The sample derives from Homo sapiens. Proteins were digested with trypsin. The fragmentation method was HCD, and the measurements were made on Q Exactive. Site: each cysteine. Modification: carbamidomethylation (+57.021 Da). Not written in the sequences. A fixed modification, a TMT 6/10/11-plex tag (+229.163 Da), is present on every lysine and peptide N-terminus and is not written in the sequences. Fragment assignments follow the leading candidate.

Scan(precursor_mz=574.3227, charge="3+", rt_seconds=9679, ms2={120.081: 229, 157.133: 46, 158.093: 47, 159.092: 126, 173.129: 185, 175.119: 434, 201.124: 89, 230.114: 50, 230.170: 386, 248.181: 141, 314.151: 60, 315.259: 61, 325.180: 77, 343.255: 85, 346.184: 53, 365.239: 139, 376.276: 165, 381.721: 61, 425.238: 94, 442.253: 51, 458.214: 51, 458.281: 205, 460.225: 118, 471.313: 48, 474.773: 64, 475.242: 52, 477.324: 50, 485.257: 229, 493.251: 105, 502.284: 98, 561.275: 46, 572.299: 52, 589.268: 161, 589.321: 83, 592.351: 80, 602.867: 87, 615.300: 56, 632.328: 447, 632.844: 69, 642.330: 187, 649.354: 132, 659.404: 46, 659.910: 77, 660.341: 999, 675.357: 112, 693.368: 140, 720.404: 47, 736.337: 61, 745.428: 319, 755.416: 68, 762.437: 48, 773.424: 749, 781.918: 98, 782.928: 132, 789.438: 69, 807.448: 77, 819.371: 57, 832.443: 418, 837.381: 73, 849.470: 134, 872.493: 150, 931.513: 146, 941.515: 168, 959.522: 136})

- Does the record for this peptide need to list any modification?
  No, there is none to report.

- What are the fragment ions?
  imm(F) 120.081, y1-NH3 158.093, int(SL-CO) 173.129, y1 175.119, int(SL) 201.124, cleaved tag 230.170, a1 315.259, y5++ 325.180, b1 343.255, y6++ 381.721, y7++ 425.238, b2 458.281, y8++ 474.773, int(FGNR) 475.242, y4-NH3 485.257, y4 502.284, y5-NH3 632.328, b4-H2O 642.330, y5 649.354, b4 660.341, a5 745.428, b5-H2O 755.416, y6 762.437, b5 773.424, y7-NH3 832.443, y7 849.470, b6 872.493, y8-NH3 931.513, b7-H2O 941.515, b7 959.522

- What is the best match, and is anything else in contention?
    LDDSLVSIFGNRR 0.99

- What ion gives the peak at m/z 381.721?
  The peak at m/z 381.721 belongs to y6++, i.e. the last 6 residues (IFGNRR), charge 2+.

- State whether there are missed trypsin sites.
  The peptide has 1, after R12.

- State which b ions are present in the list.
  b1, b2, b4, b5, b6 and b7.

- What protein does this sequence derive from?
  Peroxiredoxin-5, mitochondrial (PRDX5, P30044), residues 165 to 177.